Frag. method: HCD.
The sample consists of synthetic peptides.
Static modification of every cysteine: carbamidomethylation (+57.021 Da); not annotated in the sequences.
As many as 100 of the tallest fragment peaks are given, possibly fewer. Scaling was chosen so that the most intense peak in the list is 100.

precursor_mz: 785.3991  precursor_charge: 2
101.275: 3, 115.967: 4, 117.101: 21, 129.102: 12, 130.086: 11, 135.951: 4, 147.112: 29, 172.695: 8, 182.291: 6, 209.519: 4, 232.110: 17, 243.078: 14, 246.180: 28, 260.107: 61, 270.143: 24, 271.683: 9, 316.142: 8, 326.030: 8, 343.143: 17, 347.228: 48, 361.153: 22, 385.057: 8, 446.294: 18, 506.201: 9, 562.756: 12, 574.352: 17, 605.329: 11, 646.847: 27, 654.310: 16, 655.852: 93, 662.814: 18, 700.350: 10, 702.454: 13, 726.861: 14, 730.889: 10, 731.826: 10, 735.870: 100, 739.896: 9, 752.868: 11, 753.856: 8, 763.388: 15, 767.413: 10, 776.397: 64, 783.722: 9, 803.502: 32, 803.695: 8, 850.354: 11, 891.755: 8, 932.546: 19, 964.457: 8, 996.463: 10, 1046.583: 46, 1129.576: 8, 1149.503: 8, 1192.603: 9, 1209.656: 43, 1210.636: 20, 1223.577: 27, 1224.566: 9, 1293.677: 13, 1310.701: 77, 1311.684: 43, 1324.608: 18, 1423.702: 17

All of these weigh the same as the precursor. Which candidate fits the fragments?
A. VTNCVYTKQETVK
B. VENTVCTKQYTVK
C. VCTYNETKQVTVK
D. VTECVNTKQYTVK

C fits best.

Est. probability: 99%
Peak annotations:
y1 147.112
y2 246.180
y3 347.228
y4 446.294
y5 574.352
y6 702.454
y7 803.502
y8 932.546
y9 1046.583
y10 1209.656
y10 2+ 605.329
y11 1310.701
y11 2+ 655.852
y12 2+ 735.870
b2 260.107
b3 361.153
b8 996.463
b9 2+ 562.756
b10 1223.577
b11 1324.608
b11 2+ 662.814
b12 1423.702
y1-H2O 129.102
y1-NH3 130.086
y10-NH3 1192.603
y11-NH3 1293.677
y11-H2O 2+ 646.847
y12-H2O 2+ 726.861
b3-H2O 343.143
b4-H2O 506.201
b7-H2O 850.354
b11-NH3 2+ 654.310
a2 232.110
prec-H2O 2+ 776.397